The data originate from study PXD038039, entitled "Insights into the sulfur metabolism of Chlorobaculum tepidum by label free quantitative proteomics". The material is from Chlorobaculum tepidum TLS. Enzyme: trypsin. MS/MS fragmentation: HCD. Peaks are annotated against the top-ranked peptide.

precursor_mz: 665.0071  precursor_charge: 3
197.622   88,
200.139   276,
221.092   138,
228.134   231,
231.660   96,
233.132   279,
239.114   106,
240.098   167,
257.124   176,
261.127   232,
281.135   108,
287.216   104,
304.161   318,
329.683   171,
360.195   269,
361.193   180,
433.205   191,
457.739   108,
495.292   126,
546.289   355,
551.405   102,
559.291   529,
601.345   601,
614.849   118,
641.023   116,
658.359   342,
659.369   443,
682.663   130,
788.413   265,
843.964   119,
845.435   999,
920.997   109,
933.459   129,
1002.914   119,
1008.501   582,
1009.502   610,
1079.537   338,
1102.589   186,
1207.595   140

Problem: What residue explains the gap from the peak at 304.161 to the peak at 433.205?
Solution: The difference is 129.044, which corresponds to glutamate (E), residue mass 129.043.

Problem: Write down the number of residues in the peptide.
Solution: 17 residues.

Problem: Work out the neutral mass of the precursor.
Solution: 1991.999 Da, found by subtracting 1.00728 from the m/z and multiplying the difference by 3.

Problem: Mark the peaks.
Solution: 304.161 = y2+; 433.205 = y3+; 546.289 = y4+; 659.369 = y5+; 788.413 = y6+; 845.435 = y7+; 1008.501 = y8+; 1079.537 = y9+; 1207.595 = y10+; 261.127 = b2+; 360.195 = b3+; 559.291 = b5+; 658.359 = b6+; 495.292 = b5-CH4SO+; 233.132 = a2+; 200.139 = int VQ-CO; 221.092 = int YG; 228.134 = int VQ; 257.124 = int QQ; 1009.502 = y8+ isotope

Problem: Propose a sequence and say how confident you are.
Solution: M[+15.9949]LVQAVQQAYGELLEER
How sure: secure

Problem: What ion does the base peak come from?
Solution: You are looking at y7+ at m/z 845.435, which corresponds to the last 7 residues (GELLEER), charge 1+.